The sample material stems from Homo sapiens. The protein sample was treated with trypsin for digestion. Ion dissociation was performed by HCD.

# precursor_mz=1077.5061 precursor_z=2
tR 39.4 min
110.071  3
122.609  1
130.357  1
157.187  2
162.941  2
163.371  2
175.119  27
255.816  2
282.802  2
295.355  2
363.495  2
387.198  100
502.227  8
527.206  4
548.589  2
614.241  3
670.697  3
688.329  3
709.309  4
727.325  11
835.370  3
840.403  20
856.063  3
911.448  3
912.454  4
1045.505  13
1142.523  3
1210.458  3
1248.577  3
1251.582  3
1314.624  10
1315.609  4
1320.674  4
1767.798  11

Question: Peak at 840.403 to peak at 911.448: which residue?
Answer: The gap amounts to 71.045; the matching residue is alanine (A) at residue mass 71.037.

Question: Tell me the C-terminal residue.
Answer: It is arginine (R).

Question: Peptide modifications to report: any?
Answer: Yes. To be listed: oxidation on M14.

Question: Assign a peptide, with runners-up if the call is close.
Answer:
1. SNGMHSLIATGHLM[+15.9949]SVDPDR, 0.99

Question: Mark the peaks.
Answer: 110.07 imm. H | 175.12 y1 | 387.20 y3 | 502.23 y4 | 527.21 b5 | 614.24 b6 | 688.33 y6 | 709.31 b7-H2O | 727.33 b7 | 835.37 y7 | 840.40 b8 | 911.45 b9 | 1142.52 y10 | 1314.62 y12 | 1767.80 b17

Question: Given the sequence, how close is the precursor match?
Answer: Calculated m/z: 1077.5070; error: -0.8 ppm.